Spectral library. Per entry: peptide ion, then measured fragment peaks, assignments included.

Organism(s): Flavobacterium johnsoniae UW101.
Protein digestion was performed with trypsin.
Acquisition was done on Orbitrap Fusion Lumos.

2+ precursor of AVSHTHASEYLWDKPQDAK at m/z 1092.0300
218.150	11	y2
226.119	10	internal PQ
239.114	8	internal HT
326.145	9	internal SHT
333.177	11	y3
341.146	23	internal PQD
367.210	9	?
412.183	19	internal PQDA
461.234	8	y4
496.251	19	b5
540.277	18	y5-H2O
558.288	100	y5
605.319	10	a6
615.299	11	b6-H2O
633.311	17	b6
676.356	12	a7
686.384	44	y6
704.348	31	b7
801.407	13	y7
920.424	15	b9
984.456	11	?
987.490	23	y8
1002.427	11	?
1006.977	13	y17^2
1045.565	16	?
1074.510	8	?
1083.027	13	precursor-H2O^2
1083.490	33	b10
1100.569	10	y9
1130.529	11	?
1196.572	30	b11
1263.636	10	y10
1382.645	11	b12
1479.700	21	y12
1497.676	28	b13
1550.752	15	y13
1625.773	17	b14
1687.811	10	y14
1688.811	15	y14+i
1789.853	13	?
P(correct): 0.99